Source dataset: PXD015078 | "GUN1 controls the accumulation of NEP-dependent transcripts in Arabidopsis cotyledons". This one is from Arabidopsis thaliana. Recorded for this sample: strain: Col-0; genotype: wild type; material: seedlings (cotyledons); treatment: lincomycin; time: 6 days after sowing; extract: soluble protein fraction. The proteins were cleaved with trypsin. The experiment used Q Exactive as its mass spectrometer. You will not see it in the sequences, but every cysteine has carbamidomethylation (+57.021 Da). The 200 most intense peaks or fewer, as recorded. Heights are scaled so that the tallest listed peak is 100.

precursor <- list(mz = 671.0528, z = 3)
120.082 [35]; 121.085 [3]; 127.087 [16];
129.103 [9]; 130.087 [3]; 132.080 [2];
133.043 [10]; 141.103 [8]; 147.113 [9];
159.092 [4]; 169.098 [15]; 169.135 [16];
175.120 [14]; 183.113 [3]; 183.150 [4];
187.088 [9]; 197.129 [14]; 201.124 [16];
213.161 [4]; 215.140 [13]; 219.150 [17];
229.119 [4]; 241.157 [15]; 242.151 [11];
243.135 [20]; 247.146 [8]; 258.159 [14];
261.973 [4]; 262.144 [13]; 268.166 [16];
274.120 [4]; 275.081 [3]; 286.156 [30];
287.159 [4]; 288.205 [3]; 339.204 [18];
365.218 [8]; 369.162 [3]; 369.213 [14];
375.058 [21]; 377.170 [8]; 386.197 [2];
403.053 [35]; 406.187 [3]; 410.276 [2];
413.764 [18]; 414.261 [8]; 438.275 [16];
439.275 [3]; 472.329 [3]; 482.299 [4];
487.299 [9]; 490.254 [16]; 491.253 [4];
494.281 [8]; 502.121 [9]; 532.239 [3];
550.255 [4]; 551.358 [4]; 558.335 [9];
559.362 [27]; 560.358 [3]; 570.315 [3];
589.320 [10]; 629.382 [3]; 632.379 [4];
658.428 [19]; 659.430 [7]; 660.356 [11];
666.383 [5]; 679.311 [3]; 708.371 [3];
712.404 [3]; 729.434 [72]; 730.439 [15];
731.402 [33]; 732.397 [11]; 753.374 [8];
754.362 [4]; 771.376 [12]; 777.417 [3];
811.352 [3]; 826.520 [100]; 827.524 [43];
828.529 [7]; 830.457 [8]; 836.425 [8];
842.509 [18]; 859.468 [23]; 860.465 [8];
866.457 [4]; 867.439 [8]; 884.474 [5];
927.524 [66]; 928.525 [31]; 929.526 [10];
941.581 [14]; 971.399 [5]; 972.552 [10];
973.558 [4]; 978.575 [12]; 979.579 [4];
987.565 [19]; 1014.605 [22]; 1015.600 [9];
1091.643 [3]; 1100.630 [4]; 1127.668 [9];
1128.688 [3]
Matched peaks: imm. W at 159.09 | y1 at 175.12 | a2 at 258.16 | int PAV at 268.17 | b2 at 286.16 | b2 isotope at 287.16 | y2 at 288.21 | int TPAV at 369.21 | y8++ at 413.76 | y4 at 472.33 | y5 at 559.36 | b5 at 570.32 | y6 at 658.43 | y6 isotope at 659.43 | b7-H2O at 753.37 | b7-NH3 at 754.36 | b7 at 771.38 | y8 at 826.52 | y8 isotope at 827.52 | y8 2nd isotope at 828.53 | b8-H2O at 866.46 | b8-NH3 at 867.44 | b8 at 884.47 | y10 at 1014.61 | y10 isotope at 1015.60 | y11 at 1127.67
Best match: VWVGQNSLLSTPAVSAIIR
Certainty: very strong
Calculated mass: 2010.1262 Da
Error: +5.1 ppm
Bonds covered: 11 of 18
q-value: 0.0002
Precursor neutral mass: 2010.137 Da